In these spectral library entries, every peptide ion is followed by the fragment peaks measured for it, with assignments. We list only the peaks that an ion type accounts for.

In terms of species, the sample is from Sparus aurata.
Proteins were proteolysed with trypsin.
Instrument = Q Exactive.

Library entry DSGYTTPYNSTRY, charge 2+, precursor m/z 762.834
136.075	54	imm. Y
175.070	6	a2+
185.055	10	b2-H2O+
185.091	7	internal TT-H2O
193.096	8	internal GY-CO
203.065	5	b2+
203.101	2	internal TT
221.091	3	internal GY
242.075	24	b3-H2O+
247.106	4	internal YT-H2O
260.086	14	b3+
265.116	6	internal YT
304.128	4	internal GYT-H2O
308.123	3	internal SGY
322.136	2	internal GYT
375.163	3	internal PYN
395.153	16	a4+
423.149	5	b4+
450.711	8	y7++
506.185	4	b5-H2O+
524.196	4	b5+
526.258	6	y4+
607.230	4	b6-H2O+
640.300	9	y5+
719.342	3	internal PYNSTR
803.359	6	y6+
883.387	7	y7-NH3+
900.415	100	y7+
984.429	3	y8-NH3+
1001.462	28	y8+
1102.509	40	y9+
1265.567	3	y10+
1322.585	2	y11+
Est. probability: 99%

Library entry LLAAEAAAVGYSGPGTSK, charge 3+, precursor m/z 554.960
115.086	6	internal AA-CO
129.102	34	y1-H2O+
130.086	17	y1-NH3+
136.075	100	imm. Y
143.081	10	internal AA
143.117	9	internal AV-CO
147.112	19	y1+
155.081	6	internal GP
157.096	7	internal VG
157.133	5	internal LA-CO
159.075	6	internal GT
171.112	6	internal AV
173.091	5	internal AE-CO
185.127	7	internal LA
193.096	20	internal GY-CO
199.179	75	a2+
201.086	7	internal AE
214.117	7	internal AAA
221.091	5	internal GY
227.174	22	b2+
228.133	6	internal AVG
234.143	12	y2+
245.136	5	y5++
256.164	5	internal LAA
272.122	15	internal AAE
298.211	7	b3+
343.159	15	internal AAEA
369.247	5	b4+
471.253	5	y5-H2O+
489.264	25	y5+
546.283	36	y6+
569.326	12	b6+
615.307	8	y7-H2O+
633.316	55	y7+
640.362	17	b7+
711.401	13	b8+
796.378	19	y8+
835.389	8	y9-H2O+
853.399	69	y9+
952.466	10	y10+
Est. probability: 99%